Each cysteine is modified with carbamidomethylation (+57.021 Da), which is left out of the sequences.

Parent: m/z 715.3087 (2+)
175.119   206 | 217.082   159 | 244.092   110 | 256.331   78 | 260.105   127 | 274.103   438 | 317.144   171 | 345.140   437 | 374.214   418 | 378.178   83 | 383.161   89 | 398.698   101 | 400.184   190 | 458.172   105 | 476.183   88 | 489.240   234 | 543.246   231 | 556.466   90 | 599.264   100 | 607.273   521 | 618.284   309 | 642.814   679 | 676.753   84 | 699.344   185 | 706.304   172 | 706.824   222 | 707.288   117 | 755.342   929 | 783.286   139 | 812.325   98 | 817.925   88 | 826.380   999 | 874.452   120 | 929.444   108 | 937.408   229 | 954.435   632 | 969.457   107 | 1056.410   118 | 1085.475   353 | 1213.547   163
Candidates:
- TDGAMQAHEDAQR | 99%
Mods: none
Chemical formula: C55H88N20O23S
Theoretical neutral mass: 1428.6052 Da
Mass error: -1.6 ppm
Share of listed intensity explained: 75%
Backbone bonds with an ion: 10 of 12
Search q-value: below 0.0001
Organism: Homo sapiens
Fragment assignments:
175.119  y1
217.082  b2
244.092  int DGA
260.105  int MQ
274.103  b3
317.144  a4
345.140  b4
374.214  y3
378.178  y6++
458.172  b5-H2O
476.183  b5
489.240  y4
543.246  y9++
607.273  y11++
618.284  y5
706.304  precursor-H2O++
755.342  y6
812.325  b8
826.380  y7
937.408  y8-NH3
954.435  y8
1056.410  b10
1085.475  y9
1213.547  y11

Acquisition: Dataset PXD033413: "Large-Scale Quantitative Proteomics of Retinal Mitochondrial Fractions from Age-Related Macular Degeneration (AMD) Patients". Organism(s): Homo sapiens. Sample details: material: retinal pigment epithelium, organelle-enriched fraction; clinical group: no AMD (Minnesota Grading System stage 1). The protein sample was treated with trypsin for digestion. Acquisition was done on Orbitrap Fusion Lumos.